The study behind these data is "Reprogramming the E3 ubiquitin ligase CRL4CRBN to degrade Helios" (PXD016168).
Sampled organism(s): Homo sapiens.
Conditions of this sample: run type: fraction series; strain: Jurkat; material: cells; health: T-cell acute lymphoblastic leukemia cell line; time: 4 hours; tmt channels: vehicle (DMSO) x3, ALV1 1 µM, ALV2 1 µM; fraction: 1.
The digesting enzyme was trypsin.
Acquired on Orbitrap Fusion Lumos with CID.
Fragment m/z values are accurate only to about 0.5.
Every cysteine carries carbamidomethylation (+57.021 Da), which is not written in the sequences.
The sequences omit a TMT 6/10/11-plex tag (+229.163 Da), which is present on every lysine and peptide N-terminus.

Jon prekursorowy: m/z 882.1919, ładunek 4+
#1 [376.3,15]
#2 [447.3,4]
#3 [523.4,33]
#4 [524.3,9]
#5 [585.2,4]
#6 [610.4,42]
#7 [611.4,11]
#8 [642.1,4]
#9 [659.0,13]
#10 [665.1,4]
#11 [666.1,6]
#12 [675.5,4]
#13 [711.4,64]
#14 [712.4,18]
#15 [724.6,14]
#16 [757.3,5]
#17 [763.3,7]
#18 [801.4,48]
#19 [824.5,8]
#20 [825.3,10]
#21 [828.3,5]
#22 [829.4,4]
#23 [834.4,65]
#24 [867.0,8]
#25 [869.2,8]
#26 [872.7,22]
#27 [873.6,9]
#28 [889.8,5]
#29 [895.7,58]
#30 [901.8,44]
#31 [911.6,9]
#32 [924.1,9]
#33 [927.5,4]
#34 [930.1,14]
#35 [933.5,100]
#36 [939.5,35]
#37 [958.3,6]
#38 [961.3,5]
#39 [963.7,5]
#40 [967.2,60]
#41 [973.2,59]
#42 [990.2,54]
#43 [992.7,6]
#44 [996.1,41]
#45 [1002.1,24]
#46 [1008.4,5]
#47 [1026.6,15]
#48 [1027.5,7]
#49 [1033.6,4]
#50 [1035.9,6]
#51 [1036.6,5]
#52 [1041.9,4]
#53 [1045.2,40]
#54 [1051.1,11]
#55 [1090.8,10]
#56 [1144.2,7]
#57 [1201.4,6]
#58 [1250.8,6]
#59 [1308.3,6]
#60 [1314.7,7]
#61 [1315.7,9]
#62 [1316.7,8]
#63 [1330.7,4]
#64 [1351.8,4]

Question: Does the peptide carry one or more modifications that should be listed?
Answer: No, nothing to report.

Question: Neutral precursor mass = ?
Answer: Multiplying (m/z − 1.00728) by 4 gives a neutral mass of 3524.738 Da.

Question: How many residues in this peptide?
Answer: 26 residues long.

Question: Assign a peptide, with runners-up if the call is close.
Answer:
1. EEFVPSNHFMPIHEFSENVDSLTSFK, 0.99

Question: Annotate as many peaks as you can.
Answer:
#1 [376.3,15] y1+
#2 [447.3,4] none
#3 [523.4,33] y2+
#4 [524.3,9] y2+ isotope
#5 [585.2,4] none
#6 [610.4,42] y3+
#7 [611.4,11] y3+ isotope
#8 [642.1,4] none
#9 [659.0,13] b9++
#10 [665.1,4] none
#11 [666.1,6] none
#12 [675.5,4] none
#13 [711.4,64] y4+
#14 [712.4,18] y4+ isotope
#15 [724.6,14] b10++
#16 [757.3,5] none
#17 [763.3,7] none
#18 [801.4,48] b18+++
#19 [824.5,8] y5+
#20 [825.3,10] none
#21 [828.3,5] none
#22 [829.4,4] none
#23 [834.4,65] b19+++
#24 [867.0,8] none
#25 [869.2,8] none
#26 [872.7,22] b20+++
#27 [873.6,9] none
#28 [889.8,5] none
#29 [895.7,58] none
#30 [901.8,44] b21+++
#31 [911.6,9] y6+
#32 [924.1,9] none
#33 [927.5,4] none
#34 [930.1,14] none
#35 [933.5,100] none
#36 [939.5,35] b22+++
#37 [958.3,6] none
#38 [961.3,5] none
#39 [963.7,5] none
#40 [967.2,60] none
#41 [973.2,59] b23+++
#42 [990.2,54] none
#43 [992.7,6] none
#44 [996.1,41] none
#45 [1002.1,24] b24+++
#46 [1008.4,5] none
#47 [1026.6,15] y7+
#48 [1027.5,7] y7+ isotope
#49 [1033.6,4] none
#50 [1035.9,6] none
#51 [1036.6,5] none
#52 [1041.9,4] none
#53 [1045.2,40] none
#54 [1051.1,11] none
#55 [1090.8,10] none
#56 [1144.2,7] b17++
#57 [1201.4,6] none
#58 [1250.8,6] b19++
#59 [1308.3,6] b20++
#60 [1314.7,7] none
#61 [1315.7,9] none
#62 [1316.7,8] b9+
#63 [1330.7,4] none
#64 [1351.8,4] none

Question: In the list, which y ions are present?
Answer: y1, y2, y3, y4, y5, y6 and y7.

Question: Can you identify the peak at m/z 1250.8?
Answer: The ion at m/z 1250.8 is b19++, corresponding to the first 19 residues (EEFVPSNHFMPIHEFSENV), charge 2+.

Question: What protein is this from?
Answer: Aftiphilin (AFTPH, Q6ULP2), residues 57 to 82.

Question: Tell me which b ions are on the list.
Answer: b9, b10, b17, b18, b19, b20, b21, b22, b23 and b24.